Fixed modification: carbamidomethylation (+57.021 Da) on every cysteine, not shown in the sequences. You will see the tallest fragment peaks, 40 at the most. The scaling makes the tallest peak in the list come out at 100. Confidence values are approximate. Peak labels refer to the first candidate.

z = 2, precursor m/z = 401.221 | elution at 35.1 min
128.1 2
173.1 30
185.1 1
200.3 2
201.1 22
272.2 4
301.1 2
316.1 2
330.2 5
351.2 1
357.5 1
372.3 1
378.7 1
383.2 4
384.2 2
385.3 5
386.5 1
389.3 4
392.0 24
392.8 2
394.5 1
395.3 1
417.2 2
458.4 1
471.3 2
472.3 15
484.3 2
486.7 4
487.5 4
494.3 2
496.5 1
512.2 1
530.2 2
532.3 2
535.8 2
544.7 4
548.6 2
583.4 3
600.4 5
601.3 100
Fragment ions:
- 173.1: a2
- 201.1: b2
- 272.2: y2
- 301.1: y5^2
- 330.2: b3
- 385.3: y3
- 386.5: y3 isotope
- 389.3: a4
- 392.0: p-H2O^2
- 472.3: y4
- 583.4: y5-H2O
- 601.3: y5
Call: SIESLSR(+10.01) (0.50); alternatively SLESLSR(+10.01) (0.50)
Mass alone cannot separate the I and L versions.

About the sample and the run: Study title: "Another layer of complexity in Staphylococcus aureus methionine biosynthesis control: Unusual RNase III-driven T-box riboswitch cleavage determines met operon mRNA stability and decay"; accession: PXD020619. Source organism: Staphylococcus aureus subsp. aureus str. Newman. Protein cleavage by trypsin. For these spectra the fragmentation method was CID. Fragment masses are of low resolution, good to about 0.5 m/z.